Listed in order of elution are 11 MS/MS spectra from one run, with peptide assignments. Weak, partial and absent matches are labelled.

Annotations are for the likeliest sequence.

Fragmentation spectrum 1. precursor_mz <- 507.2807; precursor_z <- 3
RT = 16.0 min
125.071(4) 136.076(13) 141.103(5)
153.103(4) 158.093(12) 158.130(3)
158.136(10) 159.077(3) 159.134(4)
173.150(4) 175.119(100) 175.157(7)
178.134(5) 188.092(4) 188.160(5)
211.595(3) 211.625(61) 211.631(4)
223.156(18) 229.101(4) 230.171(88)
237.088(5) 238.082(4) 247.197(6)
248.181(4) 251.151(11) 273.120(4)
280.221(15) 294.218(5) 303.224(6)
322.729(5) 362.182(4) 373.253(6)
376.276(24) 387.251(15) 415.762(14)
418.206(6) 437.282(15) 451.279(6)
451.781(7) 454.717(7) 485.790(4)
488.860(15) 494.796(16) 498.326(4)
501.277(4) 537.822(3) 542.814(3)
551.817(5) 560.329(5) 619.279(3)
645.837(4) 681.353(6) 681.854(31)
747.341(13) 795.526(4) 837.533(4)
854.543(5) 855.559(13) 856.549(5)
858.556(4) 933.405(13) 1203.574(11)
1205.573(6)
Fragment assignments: 175.119 y1 +R, 418.206 y3 +QN[Deamidated], 619.279 y5 +SN, 747.341 y7 +GA, 933.405 y9 +GE, 294.218 b1(2+) +[TMT6plex]-K[TMT6plex], 322.729 b2(2+) +G, 387.251 b3(2+) +E, 415.762 b4(2+) +G, 451.279 b5(2+) +A, 494.796 b6(2+) +S, 551.817 b7(2+) +N, 158.093 y1-17, 273.120 y2-17, 485.790 b6-18(2+), 542.814 b7-18(2+), 501.277 prec-18(3+), 230.171 cleaved tag, 451.781 b5(2+)+i
Peptide candidates: {"[TMT6plex]-K[TMT6plex]GEGASNQN[Deamidated]R": "secure, 99%"}
PTMs: a TMT 6/10/11-plex tag on the N-terminus, a TMT 6/10/11-plex tag on K1 and deamidation on N9
Share of listed intensity explained: 46%
Cleavages seen: 8 of 9
From protein: Ribosome-binding protein 1 (Rrbp1, Q99PL5)

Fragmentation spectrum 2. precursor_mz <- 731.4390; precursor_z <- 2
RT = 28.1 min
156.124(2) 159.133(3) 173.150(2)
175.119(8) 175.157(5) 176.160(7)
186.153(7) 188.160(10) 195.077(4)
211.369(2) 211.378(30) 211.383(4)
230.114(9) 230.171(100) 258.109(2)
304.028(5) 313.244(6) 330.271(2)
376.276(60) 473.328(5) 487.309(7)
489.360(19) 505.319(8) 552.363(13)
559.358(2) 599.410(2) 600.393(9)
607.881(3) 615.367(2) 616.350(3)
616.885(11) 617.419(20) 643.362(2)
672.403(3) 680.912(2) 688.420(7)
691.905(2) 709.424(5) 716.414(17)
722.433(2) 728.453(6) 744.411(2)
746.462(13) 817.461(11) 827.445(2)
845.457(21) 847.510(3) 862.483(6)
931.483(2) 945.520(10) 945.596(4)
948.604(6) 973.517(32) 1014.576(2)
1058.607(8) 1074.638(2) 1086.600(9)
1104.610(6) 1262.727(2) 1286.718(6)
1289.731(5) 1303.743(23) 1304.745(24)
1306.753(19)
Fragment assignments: 376.276 y1 +K[TMT6plex], 489.360 y2 +I, 617.419 y3 +Q, 746.462 y4 +E, 552.363 y5(2+) +K[TMT6plex], 616.885 y6(2+) +E, 680.912 y7(2+) +Q, 230.114 b2 +TQ, 716.414 b4 +EK[TMT6plex], 845.457 b5 +E, 973.517 b6 +Q, 1086.600 b7 +I, 599.410 y3-18, 600.393 y3-17, 728.453 y4-18, 607.881 y6-18(2+), 672.403 y7-17(2+), 827.445 b5-18, 688.420 a4, 817.461 a5, 945.520 a6, 1058.607 a7, 722.433 prec-18(2+), 615.367 internal QEK[TMT6plex], 616.350 internal EK[TMT6plex]E, 744.411 internal QEK[TMT6plex]E, 230.171 cleaved tag
Peptide candidates: {"TQEK[TMT6plex]EQIK[TMT6plex]": "secure, 99%"}
PTMs: a TMT 6/10/11-plex tag on K4 and a TMT 6/10/11-plex tag on K8
Share of listed intensity explained: 62%
Cleavages seen: 7 of 7
From protein: Keratin, type II cytoskeletal 8 (Krt8, P11679)

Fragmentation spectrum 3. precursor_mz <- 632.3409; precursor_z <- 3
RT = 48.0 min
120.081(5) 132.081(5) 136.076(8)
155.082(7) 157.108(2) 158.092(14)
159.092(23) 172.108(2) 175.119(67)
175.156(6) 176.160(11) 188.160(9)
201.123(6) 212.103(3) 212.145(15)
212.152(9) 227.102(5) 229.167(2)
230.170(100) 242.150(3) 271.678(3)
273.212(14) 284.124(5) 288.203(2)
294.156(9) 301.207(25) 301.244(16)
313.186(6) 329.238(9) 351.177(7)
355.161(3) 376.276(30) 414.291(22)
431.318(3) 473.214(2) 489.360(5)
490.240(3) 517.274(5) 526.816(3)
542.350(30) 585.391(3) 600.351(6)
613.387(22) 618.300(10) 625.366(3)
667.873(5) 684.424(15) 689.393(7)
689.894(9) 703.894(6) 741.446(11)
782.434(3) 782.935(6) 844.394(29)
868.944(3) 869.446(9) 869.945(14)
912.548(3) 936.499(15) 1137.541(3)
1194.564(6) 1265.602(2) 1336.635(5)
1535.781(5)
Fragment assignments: 175.119 y1 +R, 490.240 y3 +WE, 618.300 y5 +GA, 844.394 y7 +PE, 301.207 b1 +[TMT6plex]-A, 414.291 b2 +L, 542.350 b3 +Q, 613.387 b4 +A, 684.424 b5 +A, 741.446 b6 +G, 667.873 b12(2+), 157.108 y1-18, 158.092 y1-17, 473.214 y3-17, 1137.541 y10-17, 1194.564 y11-17, 1265.602 y12-17, 1336.635 y13-17, 273.212 a1, 585.391 a4, 155.082 internal GP, 212.103 internal GPG, 227.102 internal PE, 242.150 internal LQ, 284.124 internal PEG, 313.186 internal LQA, 355.161 internal PEGA, 159.092 W immonium, 230.170 cleaved tag
Peptide candidates: {"[TMT6plex]-ALQAAGPGRPEGAWER": "secure, 99%"}
PTMs: a TMT 6/10/11-plex tag on the N-terminus
Share of listed intensity explained: 63%
Cleavages seen: 11 of 15
From protein: Uncharacterized protein C2orf72 homolog (Q9CYS6)

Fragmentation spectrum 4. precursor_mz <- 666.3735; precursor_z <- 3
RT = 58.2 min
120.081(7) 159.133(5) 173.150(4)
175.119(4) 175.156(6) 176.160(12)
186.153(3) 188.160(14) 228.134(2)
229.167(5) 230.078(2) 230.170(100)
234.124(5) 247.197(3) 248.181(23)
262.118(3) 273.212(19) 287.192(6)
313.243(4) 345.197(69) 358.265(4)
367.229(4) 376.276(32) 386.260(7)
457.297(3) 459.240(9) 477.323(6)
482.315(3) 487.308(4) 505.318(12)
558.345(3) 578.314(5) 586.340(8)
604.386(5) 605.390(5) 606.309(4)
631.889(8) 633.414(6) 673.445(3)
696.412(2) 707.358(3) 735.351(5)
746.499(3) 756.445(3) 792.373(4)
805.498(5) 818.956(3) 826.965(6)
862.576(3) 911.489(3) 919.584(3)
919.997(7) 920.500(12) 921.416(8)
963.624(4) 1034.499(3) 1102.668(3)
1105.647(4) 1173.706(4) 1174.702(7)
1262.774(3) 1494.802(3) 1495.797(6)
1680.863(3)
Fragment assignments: 376.276 y1 +K[TMT6plex], 505.318 y2 +E, 862.576 y3 +K[TMT6plex], 963.624 y4 +T, 482.315 y4(2+), 1262.774 y7 +GEI, 631.889 y7(2+), 696.412 y8(2+) +E, 826.965 y10(2+) +NF, 345.197 b1 +[TMT6plex]-N[Deamidated], 459.240 b2 +N, 606.309 b3 +F, 735.351 b4 +E, 792.373 b5 +G, 921.416 b6 +E, 1034.499 b7 +I, 358.265 y1-18, 487.308 y2-18, 578.314 a3, 707.358 a4, 120.081 F immonium, 230.170 cleaved tag
Peptide candidates: {"[TMT6plex]-N[Deamidated]NFEGEITK[TMT6plex]EK[TMT6plex]": "secure, 99%"}
PTMs: a TMT 6/10/11-plex tag on the N-terminus, deamidation on N1, a TMT 6/10/11-plex tag on K9 and a TMT 6/10/11-plex tag on K11
Share of listed intensity explained: 56%
Cleavages seen: 10 of 10
From protein: Protein disulfide-isomerase (P4hb, P09103)

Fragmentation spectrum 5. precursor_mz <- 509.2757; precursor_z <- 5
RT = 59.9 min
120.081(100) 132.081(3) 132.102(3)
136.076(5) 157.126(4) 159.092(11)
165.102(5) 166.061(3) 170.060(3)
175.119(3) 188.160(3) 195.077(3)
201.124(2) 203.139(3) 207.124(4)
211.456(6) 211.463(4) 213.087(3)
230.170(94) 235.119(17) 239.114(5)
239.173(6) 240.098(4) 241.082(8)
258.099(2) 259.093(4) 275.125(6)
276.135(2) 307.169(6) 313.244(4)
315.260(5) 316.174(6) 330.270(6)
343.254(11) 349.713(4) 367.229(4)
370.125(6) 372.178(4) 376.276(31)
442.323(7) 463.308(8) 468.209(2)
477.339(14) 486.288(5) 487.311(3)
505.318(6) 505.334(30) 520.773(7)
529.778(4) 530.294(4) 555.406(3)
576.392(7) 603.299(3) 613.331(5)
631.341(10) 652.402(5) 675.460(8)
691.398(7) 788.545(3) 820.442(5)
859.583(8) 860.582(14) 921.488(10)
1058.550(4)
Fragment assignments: 376.276 y1 +K[TMT6plex], 505.318 y2 +E, 691.398 y3 +W, 820.442 y4 +E, 921.488 y5 +T, 1058.550 y6 +H, 529.778 y6(2+), 505.334 b2 +K[TMT6plex]F, 652.402 b3 +F, 487.311 y2-18, 520.773 y6-18(2+), 330.270 a1, 477.339 a2, 207.124 internal PH-28, 235.119 internal PH, 239.114 internal HT, 241.082 internal EE-18, 259.093 internal EE, 275.125 internal HH, 276.135 internal FQ, 372.178 internal PHH, 120.081 F immonium, 159.092 W immonium, 230.170 cleaved tag
Peptide candidates: {"K[TMT6plex]FFQEEVIPHHTEWEK[TMT6plex]": "favoured, 80%", "[TMT6plex]-KFFQEEVIPHHTEWEK[TMT6plex]": "outside chance, 15%"}
From protein: Long-chain specific acyl-CoA dehydrogenase, mitochondrial (Acadl, P51174)

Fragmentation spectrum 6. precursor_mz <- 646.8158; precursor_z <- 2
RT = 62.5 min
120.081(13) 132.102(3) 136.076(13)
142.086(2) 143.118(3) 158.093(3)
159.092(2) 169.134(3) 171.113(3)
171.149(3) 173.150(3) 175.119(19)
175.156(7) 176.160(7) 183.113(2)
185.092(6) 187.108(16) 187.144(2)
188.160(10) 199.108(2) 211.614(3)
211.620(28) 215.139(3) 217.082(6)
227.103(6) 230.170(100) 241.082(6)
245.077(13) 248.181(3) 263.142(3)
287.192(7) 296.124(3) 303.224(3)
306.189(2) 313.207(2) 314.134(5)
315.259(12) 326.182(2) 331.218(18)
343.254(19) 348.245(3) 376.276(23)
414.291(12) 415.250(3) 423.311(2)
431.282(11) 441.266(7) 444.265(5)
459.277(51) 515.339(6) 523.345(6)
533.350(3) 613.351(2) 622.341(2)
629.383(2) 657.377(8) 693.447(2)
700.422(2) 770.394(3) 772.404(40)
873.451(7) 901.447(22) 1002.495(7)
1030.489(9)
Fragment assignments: 132.102 y1 +L, 263.142 y2 +M, 331.218 b1 +[TMT6plex]-T, 459.277 b2 +Q, 657.377 b4 +PT, 772.404 b5 +D, 901.447 b6 +E, 1030.489 b7 +E, 441.266 b2-18, 303.224 a1, 431.282 a2, 629.383 a4, 873.451 a6, 1002.495 a7, 296.124 internal PTD-18, 314.134 internal PTD, 230.170 cleaved tag
Peptide candidates: {"[TMT6plex]-TQPTDEEML": "secure, 99%"}
PTMs: a TMT 6/10/11-plex tag on the N-terminus
Share of listed intensity explained: 49%
Cleavages seen: 7 of 8
From protein: Acyl-CoA-binding protein (Dbi, P31786)

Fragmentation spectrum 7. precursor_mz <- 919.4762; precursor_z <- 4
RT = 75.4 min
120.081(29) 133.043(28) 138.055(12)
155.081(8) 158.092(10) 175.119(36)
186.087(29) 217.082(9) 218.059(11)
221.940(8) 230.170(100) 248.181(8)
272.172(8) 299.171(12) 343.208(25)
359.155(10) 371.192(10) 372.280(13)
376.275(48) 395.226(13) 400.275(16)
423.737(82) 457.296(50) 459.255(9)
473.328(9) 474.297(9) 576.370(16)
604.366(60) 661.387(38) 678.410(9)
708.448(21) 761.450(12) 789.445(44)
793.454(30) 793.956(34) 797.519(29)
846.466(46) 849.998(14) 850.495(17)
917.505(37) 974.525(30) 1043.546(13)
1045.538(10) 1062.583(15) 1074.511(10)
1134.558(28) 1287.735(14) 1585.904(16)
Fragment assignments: 175.119 y1 +R, 343.208 y3 +PA, 797.519 y5 +PK[TMT6plex], 1287.735 y9, 1585.904 y12 +GLQ, 793.454 y12(2+), 849.998 y13(2+) +L, 400.275 b2 +[TMT6plex]-GI, 457.296 b3 +G, 604.366 b4 +F, 661.387 b5 +G, 789.445 b6 +Q, 846.466 b7 +G, 917.505 b8 +A, 974.525 b9 +G, 1134.558 b10 +C[Carbamidomethyl], 158.092 y1-17, 372.280 a2, 576.370 a4, 761.450 a6, 186.087 internal GQ, 217.082 internal TD, 218.059 internal GC[Carbamidomethyl], 299.171 internal GLQ, 120.081 F immonium, 133.043 C(cam) immonium, 230.170 cleaved tag, 793.956 y12(2+)+i, 850.495 y13(2+)+i
Peptide candidates: {"[TMT6plex]-GIGFGQGAGC[Carbamidomethyl]LSTDTGEHLGLQFQQSPK[TMT6plex]PAR with an M+2 precursor": "probable, 85%", "[TMT6plex]-GIGFGQGAGC[Carbamidomethyl]LSTDTGEHLGLQ[Deamidated]FQQSPK[TMT6plex]PAR with an M+1 precursor": "outside chance, 5%"}
PTMs: a TMT 6/10/11-plex tag on the N-terminus, carbamidomethylation on C10 and a TMT 6/10/11-plex tag on K28
Share of listed intensity explained: 73%
Cleavages seen: 15 of 30
From protein: Cysteine and glycine-rich protein 3 (Csrp3, P50462)

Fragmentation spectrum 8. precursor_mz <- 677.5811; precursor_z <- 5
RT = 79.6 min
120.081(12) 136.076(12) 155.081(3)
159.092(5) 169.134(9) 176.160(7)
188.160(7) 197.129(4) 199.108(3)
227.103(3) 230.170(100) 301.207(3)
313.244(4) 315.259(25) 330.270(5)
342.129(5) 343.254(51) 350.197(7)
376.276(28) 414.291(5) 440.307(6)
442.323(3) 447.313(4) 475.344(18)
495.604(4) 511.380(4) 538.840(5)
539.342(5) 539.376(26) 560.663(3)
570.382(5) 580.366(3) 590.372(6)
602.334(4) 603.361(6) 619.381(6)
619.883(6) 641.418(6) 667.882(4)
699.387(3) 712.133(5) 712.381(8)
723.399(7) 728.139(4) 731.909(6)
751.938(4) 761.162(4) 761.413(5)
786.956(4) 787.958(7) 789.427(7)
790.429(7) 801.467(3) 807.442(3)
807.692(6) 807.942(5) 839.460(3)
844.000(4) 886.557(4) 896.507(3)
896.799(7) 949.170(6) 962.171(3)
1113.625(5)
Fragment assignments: 376.276 y1 +K[TMT6plex], 475.344 y2 +V, 590.372 y3 +D, 538.840 y5(2+) +K[TMT6plex]E, 603.361 y6(2+) +E, 667.882 y7(2+) +E, 731.909 y8(2+) +Q, 949.170 y18(3+), 343.254 b1 +[TMT6plex]-I, 440.307 b2 +P, 539.376 b3 +V, 619.381 b7(2+), 786.956 b10(2+) +YTA, 723.399 y8-17(2+), 315.259 a1, 511.380 a3, 169.134 internal PV-28, 197.129 internal PV, 199.108 internal PE-28, 227.103 internal PE, 342.129 internal PED, 602.334 internal EDK[TMT6plex], 699.387 internal PEDK[TMT6plex], 136.076 Y immonium, 230.170 cleaved tag, 539.342 y5(2+)+i, 619.883 b7(2+)+i
Peptide candidates: {"[TMT6plex]-IPVPEDK[TMT6plex]YTALVDQEEK[TMT6plex]EDVK[TMT6plex] with a sodium ion in place of a proton (+21.982 Da) (unlocalised)": "probable, 90%"}
From protein: ATP synthase peripheral stalk subunit d, mitochondrial (Atp5pd, Q9DCX2)

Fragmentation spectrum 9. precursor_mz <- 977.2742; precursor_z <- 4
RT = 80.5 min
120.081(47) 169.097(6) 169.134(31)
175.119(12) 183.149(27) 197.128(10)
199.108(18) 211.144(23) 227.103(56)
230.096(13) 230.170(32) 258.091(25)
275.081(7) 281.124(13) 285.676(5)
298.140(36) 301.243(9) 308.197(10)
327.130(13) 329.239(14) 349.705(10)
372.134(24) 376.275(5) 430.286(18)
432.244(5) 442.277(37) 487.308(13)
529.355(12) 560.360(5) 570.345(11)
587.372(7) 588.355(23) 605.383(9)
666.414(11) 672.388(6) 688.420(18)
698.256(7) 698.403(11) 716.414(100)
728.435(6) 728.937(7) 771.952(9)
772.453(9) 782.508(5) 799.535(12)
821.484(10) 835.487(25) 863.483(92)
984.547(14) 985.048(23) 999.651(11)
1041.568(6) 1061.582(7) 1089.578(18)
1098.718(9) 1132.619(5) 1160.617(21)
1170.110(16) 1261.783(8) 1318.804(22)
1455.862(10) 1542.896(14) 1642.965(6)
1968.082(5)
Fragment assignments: 175.119 y1 +R, 442.277 y4 +PGI, 799.535 y5 +K[TMT6plex], 999.651 y7 +TV, 1098.718 y8 +V, 1261.783 y9 +Y, 1318.804 y10 +G, 1455.862 y11 +H, 728.435 y11(2+), 1542.896 y12 +S, 771.952 y12(2+), 821.484 y13(2+) +V, 1968.082 y16 +PND, 984.547 y16(2+), 1041.568 y17(2+) +N, 1170.110 y19(2+) +PC[Carbamidomethyl], 329.239 b1 +[TMT6plex]-V, 430.286 b2 +T, 487.308 b3 +G, 588.355 b4 +T, 716.414 b5 +Q, 863.483 b6 +F, 1089.578 b8 +PE, 1160.617 b9 +A, 782.508 y5-17, 570.345 b4-18, 698.403 b5-18, 301.243 a1, 560.360 a4, 688.420 a5, 835.487 a6, 1061.582 a8, 1132.619 a9, 169.097 internal AP, 169.134 internal PV-28, 183.149 internal PL-28, 197.128 internal PV, 199.108 internal PE-28, 211.144 internal PL, 227.103 internal PE, 230.096 internal PC[Carbamidomethyl]-28, 258.091 internal PC[Carbamidomethyl], 275.081 internal C[Carbamidomethyl]N, 298.140 internal PEA, 308.197 internal PLP, 327.130 internal PND, 372.134 internal PC[Carbamidomethyl]N, 698.256 internal PC[Carbamidomethyl]NPND, 120.081 F immonium, 230.170 cleaved tag, 728.937 y11(2+)+i, 772.453 y12(2+)+i, 985.048 y16(2+)+i
Peptide candidates: {"[TMT6plex]-VTGTQFPEAPLPVPC[Carbamidomethyl]NPNDVSHGYVTVK[TMT6plex]PGIR with an M+1 precursor": "probable, 90%"}
PTMs: a TMT 6/10/11-plex tag on the N-terminus, carbamidomethylation on C15 and a TMT 6/10/11-plex tag on K28
Share of listed intensity explained: 92%
Cleavages seen: 21 of 31
From protein: Bifunctional epoxide hydrolase 2 (Ephx2, P34914)

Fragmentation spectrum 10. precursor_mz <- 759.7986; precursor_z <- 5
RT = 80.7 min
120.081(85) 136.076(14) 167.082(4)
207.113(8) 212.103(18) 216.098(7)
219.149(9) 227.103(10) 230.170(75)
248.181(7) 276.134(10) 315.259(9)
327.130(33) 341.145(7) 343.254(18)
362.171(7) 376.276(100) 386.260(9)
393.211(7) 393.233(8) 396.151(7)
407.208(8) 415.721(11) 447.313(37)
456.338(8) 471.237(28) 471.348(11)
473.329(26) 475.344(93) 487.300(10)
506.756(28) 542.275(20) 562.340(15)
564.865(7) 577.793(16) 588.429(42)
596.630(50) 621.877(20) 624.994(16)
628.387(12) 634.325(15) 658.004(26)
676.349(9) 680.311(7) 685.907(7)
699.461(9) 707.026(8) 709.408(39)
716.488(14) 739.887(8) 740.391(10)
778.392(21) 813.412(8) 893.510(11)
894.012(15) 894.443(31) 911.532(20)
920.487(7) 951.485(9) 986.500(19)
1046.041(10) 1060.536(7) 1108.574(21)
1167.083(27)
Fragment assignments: 376.276 y1 +K[TMT6plex], 475.344 y2 +V, 588.429 y3 +I, 716.488 y4 +Q, 471.348 b2 +LK[TMT6plex], 1108.574 b7, 739.887 b10(2+) +VRD, 894.443 b13(2+) +HGD, 596.630 b13(3+), 634.325 b14(3+) +L, 986.500 b15(2+) +A, 658.004 b15(3+), 707.026 b16(3+) +F, 1167.083 b18(2+) +VD, 778.392 b18(3+), 699.461 y4-17, 212.103 internal PN, 276.134 internal FQ, 327.130 internal PND, 362.171 internal FVD, 120.081 F immonium, 136.076 Y immonium, 230.170 cleaved tag, 740.391 b10(2+)+i
Peptide candidates: {"LK[TMT6plex]ETEYDVRDHGDLAFVDVPNDSSFQIVK[TMT6plex]": "probable, 90%"}
PTMs: a TMT 6/10/11-plex tag on K2 and a TMT 6/10/11-plex tag on K29
Share of listed intensity explained: 59%
Cleavages seen: 12 of 28
From protein: Arginase-1 (Arg1, Q61176)

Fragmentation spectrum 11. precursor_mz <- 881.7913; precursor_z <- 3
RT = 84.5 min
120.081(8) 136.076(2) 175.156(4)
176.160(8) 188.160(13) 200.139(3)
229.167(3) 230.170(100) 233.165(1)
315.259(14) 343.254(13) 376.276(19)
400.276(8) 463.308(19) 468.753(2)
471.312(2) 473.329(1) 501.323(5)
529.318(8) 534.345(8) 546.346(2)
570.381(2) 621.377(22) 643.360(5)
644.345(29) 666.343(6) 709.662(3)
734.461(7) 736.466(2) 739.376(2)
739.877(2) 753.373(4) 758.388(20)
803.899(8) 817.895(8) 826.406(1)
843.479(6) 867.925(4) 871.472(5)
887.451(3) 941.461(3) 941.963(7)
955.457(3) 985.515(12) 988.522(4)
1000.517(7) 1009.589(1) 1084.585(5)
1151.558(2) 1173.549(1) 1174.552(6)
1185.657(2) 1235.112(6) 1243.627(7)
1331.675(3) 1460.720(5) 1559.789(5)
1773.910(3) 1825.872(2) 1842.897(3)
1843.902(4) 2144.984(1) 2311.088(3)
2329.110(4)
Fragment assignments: 376.276 y1 +K[TMT6plex], 463.308 y2 +S, 534.345 y3 +A, 621.377 y4 +S, 734.461 y5 +I, 1009.589 y7 +QF, 1331.675 y10 +GNE[Cation:Na], 666.343 y10(2+), 1460.720 y11 +E, 1559.789 y12 +V, 1000.517 y16(2+), 343.254 b1 +[TMT6plex]-L, 400.276 b2 +G, 529.318 b3 +E, 644.345 b4 +D, 758.388 b5 +N, 871.472 b6 +I, 985.515 b7 +N, 1084.585 b8 +V, 315.259 a1, 501.323 a3, 843.479 a6, 120.081 F immonium, 230.170 cleaved tag
Peptide candidates: {"[TMT6plex]-LGEDNINVVEGNEQFISASK[TMT6plex] + a sodium ion in place of a proton (+21.982 Da) (site open)": "probable, 90%"}
From protein: Serine protease 1 (PRSS1, P00760)

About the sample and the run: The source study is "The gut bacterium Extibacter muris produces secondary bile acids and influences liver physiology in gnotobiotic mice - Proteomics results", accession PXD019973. Sample origin: Mus musculus. Sample conditions: material: liver. For digestion, trypsin was used. Instrument used: Q Exactive HF.